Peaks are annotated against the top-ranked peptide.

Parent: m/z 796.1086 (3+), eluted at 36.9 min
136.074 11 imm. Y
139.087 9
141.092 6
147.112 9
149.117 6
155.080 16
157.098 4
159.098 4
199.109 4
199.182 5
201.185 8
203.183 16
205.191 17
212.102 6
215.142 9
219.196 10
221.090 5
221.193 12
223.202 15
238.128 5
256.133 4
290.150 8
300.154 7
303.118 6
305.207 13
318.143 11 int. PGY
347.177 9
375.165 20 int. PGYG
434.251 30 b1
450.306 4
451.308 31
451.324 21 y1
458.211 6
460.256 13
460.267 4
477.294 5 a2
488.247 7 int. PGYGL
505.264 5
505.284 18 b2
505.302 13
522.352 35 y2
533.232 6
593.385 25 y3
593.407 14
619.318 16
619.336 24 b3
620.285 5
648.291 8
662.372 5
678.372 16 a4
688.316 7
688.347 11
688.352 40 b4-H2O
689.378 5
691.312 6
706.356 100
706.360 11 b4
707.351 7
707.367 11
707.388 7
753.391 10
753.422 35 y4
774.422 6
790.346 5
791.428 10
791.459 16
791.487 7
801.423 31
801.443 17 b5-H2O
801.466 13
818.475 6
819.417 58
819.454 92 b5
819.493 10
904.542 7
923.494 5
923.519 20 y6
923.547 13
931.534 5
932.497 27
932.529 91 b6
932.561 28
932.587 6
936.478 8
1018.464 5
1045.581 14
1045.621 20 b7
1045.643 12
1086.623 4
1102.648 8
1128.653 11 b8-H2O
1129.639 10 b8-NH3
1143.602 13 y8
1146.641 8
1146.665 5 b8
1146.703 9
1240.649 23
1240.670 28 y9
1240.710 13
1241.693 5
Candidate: (itraq8)-EANSIIITPGYGLC(cam)AAK(itraq8) - very high, 99%
Molecular formula: C92[13C]14H176N26[15N]2O31S
Mass error: -6.2 ppm
Bonds covered: 14 of 16
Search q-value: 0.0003
Organism: Felis catus
Residues the ladder does not order: G10-Y11, G12-L13

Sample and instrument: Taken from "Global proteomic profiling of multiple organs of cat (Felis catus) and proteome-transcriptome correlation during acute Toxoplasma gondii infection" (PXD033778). Sample from Felis catus. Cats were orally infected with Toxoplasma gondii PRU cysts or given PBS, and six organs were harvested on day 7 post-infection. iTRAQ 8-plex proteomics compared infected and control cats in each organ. Tissue lysed in urea/thiourea, trypsin digestion, 8-plex iTRAQ labelling, SCX into 20 fractions, nanoLC on C18, TripleTOF 5600 data-dependent acquisition. Experimental condition: time: 7 days post-infection. Peptides were produced with trypsin as the protease. These spectra were measured on TripleTOF 5600.